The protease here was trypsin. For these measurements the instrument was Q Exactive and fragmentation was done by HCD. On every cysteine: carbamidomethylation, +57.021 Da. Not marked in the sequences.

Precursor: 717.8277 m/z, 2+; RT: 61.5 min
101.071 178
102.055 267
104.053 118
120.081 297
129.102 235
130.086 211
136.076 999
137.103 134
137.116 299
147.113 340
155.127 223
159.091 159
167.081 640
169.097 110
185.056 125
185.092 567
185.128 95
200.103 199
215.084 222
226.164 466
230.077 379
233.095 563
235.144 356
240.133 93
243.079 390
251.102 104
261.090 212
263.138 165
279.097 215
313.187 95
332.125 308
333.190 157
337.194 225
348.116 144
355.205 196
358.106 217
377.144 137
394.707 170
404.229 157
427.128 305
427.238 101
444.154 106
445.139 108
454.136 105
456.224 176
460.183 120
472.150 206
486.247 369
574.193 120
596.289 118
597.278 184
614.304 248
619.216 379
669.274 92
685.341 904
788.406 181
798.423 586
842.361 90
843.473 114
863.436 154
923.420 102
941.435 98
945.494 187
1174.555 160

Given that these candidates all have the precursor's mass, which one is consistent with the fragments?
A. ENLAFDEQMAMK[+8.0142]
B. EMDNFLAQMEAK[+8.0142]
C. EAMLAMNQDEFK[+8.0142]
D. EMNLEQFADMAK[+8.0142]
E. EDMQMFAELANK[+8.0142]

EMDNFLAQMEAK[+8.0142], choice B. The b and y ions that match come to 2 for A, 10 for B, 2 for C, 4 for D and 1 for E.

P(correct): 99%
Peaks accounted for: immonium Q = 101.071, a1 = 102.055, immonium M = 104.053, immonium F = 120.081, y1-H2O = 137.116, y1 = 155.127, internal LA = 185.128, internal AQ = 200.103, y2 = 226.164, internal DN = 230.077, a2 = 233.095, b2-H2O = 243.079, b2 = 261.090, internal LAQ = 313.187, internal MEA = 332.125, y3-H2O = 337.194, y3 = 355.205, b3-H2O = 358.106, internal DNF = 377.144, internal AQME = 460.183, b4-H2O = 472.150, y4 = 486.247, y5-H2O = 596.289, y5-NH3 = 597.278, y5 = 614.304, b5-H2O = 619.216, y6 = 685.341, y7 = 798.423, y8 = 945.494, y10 = 1174.555